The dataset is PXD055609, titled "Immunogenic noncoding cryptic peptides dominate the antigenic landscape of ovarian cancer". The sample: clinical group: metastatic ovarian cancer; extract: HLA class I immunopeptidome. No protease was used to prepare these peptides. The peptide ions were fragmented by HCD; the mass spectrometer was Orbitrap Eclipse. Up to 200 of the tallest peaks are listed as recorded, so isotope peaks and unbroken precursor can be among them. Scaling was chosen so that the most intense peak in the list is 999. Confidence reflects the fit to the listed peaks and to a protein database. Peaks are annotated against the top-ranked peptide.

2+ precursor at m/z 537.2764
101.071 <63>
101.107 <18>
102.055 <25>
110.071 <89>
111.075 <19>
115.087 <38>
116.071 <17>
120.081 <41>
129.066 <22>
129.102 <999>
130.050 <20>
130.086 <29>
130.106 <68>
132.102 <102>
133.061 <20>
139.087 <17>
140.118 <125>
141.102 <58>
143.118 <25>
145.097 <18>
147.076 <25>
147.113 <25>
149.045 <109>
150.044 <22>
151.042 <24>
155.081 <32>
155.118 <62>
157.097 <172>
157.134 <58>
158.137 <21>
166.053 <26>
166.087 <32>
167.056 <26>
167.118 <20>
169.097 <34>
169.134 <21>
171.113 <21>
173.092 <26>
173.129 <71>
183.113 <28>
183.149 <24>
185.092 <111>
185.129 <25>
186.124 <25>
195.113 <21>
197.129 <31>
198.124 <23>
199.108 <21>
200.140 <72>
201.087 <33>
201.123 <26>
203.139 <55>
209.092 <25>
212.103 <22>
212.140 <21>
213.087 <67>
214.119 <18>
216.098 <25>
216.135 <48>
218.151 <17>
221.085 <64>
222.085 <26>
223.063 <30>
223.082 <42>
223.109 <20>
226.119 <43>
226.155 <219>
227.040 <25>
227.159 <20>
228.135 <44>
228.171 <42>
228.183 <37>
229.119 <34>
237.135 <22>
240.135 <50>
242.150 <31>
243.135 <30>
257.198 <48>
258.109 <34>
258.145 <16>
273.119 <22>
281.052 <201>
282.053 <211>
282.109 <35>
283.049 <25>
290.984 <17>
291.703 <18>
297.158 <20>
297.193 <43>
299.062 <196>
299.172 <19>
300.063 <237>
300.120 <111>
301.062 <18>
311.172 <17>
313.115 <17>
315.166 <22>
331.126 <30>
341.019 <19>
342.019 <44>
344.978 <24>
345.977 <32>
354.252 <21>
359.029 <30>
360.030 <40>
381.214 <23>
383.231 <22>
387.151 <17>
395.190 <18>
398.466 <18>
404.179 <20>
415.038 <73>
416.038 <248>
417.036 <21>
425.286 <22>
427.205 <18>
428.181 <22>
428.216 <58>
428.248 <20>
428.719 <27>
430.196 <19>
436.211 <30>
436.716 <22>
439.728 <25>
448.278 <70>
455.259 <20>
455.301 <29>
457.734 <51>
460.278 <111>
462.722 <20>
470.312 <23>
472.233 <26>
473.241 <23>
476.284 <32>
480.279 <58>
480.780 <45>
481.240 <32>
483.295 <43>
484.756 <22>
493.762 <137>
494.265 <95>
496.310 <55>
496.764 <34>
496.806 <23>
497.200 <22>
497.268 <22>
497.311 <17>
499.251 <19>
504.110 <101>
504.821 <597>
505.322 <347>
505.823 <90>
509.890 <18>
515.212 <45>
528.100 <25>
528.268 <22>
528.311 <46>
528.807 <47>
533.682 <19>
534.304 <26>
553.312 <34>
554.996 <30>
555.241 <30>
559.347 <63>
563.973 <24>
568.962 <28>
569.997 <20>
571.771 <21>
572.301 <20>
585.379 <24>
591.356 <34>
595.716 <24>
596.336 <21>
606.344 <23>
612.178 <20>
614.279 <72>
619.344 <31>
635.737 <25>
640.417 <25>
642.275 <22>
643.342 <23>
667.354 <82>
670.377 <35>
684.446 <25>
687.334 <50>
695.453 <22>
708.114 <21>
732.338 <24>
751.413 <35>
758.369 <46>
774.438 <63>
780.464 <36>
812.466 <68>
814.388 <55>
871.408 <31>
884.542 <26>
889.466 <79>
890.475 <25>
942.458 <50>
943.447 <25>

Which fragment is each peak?
132.10 = y1 +L, 203.14 = y2 +A, 460.28 = y4 +KE, 559.35 = y5 +V, 774.44 = y7 +SQ, 889.47 = y8 +D, 493.76 = y9(2+) +P, 185.09 = b2 +SP, 300.12 = b3 +D, 387.15 = b4 +S, 515.21 = b5 +Q, 614.28 = b6 +V, 436.21 = b8(2+) +KE, 942.46 = b9 +A, 185.13 = y2-18, 670.38 = y6-17, 484.76 = y9-18(2+), 282.11 = b3-18, 497.20 = b5-18, 427.21 = b8-18(2+), 462.72 = b9-18(2+), 157.10 = a2, 528.27 = precursor-18(2+), 101.07 = immonium Q, 101.11 = immonium K, 102.06 = immonium E, 436.72 = b8(2+) M+1, 494.27 = y9(2+) M+1, 890.48 = y8 M+1

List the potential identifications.
SPDSQVKEAL
Assignment confidence: 99%

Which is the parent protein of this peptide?
Nucleolar pre-ribosomal-associated protein 1 (URB1, O60287), residues 1497 to 1506.

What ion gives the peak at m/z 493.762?
mz=493.762; ion=y9(2+); description=the last 9 residues (PDSQVKEAL), charge 2+

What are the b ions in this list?
b2, b3, b4, b5, b6, b8 and b9.

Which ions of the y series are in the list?
y1, y2, y4, y5, y7, y8 and y9.